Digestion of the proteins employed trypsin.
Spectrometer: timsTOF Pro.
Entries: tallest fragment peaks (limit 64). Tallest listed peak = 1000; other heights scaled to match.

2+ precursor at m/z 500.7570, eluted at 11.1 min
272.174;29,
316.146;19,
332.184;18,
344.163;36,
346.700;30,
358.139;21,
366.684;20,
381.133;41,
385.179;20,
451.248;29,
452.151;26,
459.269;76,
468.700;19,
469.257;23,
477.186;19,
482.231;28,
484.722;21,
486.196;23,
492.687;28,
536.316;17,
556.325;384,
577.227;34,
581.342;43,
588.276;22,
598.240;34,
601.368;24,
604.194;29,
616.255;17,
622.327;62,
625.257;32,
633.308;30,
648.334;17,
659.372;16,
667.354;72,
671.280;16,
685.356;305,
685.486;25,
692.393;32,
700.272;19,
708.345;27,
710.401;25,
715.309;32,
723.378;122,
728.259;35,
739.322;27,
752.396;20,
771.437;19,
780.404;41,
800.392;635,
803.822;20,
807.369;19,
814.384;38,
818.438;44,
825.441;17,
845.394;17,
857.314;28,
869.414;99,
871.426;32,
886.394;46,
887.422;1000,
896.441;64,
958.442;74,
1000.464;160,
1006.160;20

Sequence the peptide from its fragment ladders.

The precursor sits at m/z 500.7570 with charge 2+, so the neutral mass is 999.499 Da.

The y series goes from the C-terminus, and its starting value is water plus a proton (19.018):
y2 272.174: +253.156 = perhaps P + R (order unknown)
y(n) 556.325: +284.151 = perhaps Q + R (order unknown)
y(n) 685.356: +129.031 = E
y(n) 800.392: +115.036 = D
y(n) 887.422: +87.030 = S
Delta mass, final y ion to intact peptide (MH+): 113.08 = L/I

The b-ion series, read from the N-terminus, with a start of 1.007 (one proton):
b(n) 316.146: +315.139 = perhaps E + W (order unknown)
b(n) 616.255: +300.109 = perhaps H + Y, or N + W (order unknown)
The last b ion falls 366.24 short of MH+ minus water, which corresponds to an unassigned stretch

Across the two ladders, b 616.255 to the complement of y 556.325: 171.07 = perhaps G + N (order unknown)
Across the two ladders, b 616.255 to the complement of y 272.174: 113.09 = L/I

From these steps alone: LSDE[171.07 Da]L[253.156 Da]. I and L are not distinguished.

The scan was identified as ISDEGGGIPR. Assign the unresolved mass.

The gap of 171.07 is GGG, calculated 171.064.
The gap of 253.156 is PR, calculated 253.154.
Its calculated mass is 999.499 Da, and the precursor gives 999.499.

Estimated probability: 0.99
Explained peaks: {"272.17": "y2", "316.15": "b3", "556.33": "y6", "598.24": "b7-H2O", "616.26": "b7", "667.35": "y7-H2O", "685.36": "y7", "800.39": "y8", "869.41": "y9-H2O", "887.42": "y9"}